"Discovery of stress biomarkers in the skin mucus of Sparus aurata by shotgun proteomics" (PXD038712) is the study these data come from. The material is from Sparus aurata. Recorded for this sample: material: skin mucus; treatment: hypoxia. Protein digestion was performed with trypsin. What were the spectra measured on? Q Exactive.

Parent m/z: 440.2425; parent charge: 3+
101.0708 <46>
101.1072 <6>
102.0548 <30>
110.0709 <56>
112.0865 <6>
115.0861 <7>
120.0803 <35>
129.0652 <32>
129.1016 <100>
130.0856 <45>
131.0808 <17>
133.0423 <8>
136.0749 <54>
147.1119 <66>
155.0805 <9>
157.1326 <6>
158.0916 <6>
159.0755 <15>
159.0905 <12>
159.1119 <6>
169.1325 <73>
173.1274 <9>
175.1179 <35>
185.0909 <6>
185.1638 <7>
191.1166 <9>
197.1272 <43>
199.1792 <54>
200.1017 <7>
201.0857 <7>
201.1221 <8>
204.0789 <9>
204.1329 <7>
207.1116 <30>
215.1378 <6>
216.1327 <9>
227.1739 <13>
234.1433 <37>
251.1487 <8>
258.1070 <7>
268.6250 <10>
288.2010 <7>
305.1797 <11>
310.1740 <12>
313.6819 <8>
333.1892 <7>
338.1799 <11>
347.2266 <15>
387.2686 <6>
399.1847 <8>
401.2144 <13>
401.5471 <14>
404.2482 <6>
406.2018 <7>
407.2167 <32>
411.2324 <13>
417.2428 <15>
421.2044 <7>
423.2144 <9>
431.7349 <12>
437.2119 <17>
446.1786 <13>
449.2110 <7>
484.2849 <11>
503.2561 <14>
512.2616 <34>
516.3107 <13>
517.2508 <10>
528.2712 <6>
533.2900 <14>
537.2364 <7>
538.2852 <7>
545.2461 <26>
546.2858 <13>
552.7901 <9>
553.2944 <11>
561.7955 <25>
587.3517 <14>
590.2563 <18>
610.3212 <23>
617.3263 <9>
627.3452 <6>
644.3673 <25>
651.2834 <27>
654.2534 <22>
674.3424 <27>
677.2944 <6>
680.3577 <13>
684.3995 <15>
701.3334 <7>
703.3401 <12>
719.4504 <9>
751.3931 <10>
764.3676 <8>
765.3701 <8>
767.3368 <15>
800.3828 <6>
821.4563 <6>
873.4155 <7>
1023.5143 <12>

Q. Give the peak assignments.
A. 101.1072 = immonium K; 110.0709 = immonium H; 129.1016 = y1-18; 130.0856 = y1-17; 147.1119 = y1; 169.1325 = a2; 197.1272 = b2; 216.1327 = y2-18; 234.1433 = y2; 338.1799 = int HSL; 347.2266 = y3; 399.1847 = int PVSD; 407.2167 = y11^3; 411.2324 = y7^2; 484.2849 = y4; 503.2561 = y9-18^2; 512.2616 = y9^2; 552.7901 = y10-18^2; 553.2944 = y10-18^2 isotope; 561.7955 = y10^2; 610.3212 = y11^2; 684.3995 = y6; 821.4563 = y7; 1023.5143 = y9

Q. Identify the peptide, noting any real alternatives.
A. VPVSDHSLHLSK (almost certain)